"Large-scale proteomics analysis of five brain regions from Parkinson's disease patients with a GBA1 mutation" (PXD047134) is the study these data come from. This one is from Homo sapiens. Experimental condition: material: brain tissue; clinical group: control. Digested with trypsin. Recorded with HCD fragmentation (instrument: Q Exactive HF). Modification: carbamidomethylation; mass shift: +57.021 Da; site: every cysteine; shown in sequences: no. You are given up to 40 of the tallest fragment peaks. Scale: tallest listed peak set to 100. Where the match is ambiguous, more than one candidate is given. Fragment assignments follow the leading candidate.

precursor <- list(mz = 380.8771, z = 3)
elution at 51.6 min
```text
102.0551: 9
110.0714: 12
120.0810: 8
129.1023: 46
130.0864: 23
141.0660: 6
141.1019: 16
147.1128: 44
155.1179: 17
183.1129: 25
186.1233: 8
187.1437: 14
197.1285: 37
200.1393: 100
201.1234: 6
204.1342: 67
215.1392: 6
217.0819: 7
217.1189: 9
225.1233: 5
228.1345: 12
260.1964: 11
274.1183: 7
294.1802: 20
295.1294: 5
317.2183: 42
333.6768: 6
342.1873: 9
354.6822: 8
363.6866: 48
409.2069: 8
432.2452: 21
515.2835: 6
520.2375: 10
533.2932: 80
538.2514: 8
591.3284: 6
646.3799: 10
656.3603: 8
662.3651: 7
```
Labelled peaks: imm. H at 110.0714, y1-H2O at 129.1023, y1-NH3 at 130.0864, y1 at 147.1128, y2 at 260.1964
Possible peptides: {"KSWLHNDLK": 0.90}
Modifications: none
Calculated mass: 1139.6087 Da
Error: +0.6 ppm
Explained intensity: 17%
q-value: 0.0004
Protein: NADH-ubiquinone oxidoreductase 75 kDa subunit, mitochondrial (NDUFS1, P28331)
Location: 420-428
Organism: Homo sapiens
Observed mass: 1139.609 Da
Order not fixed by the main ion series: K1-D7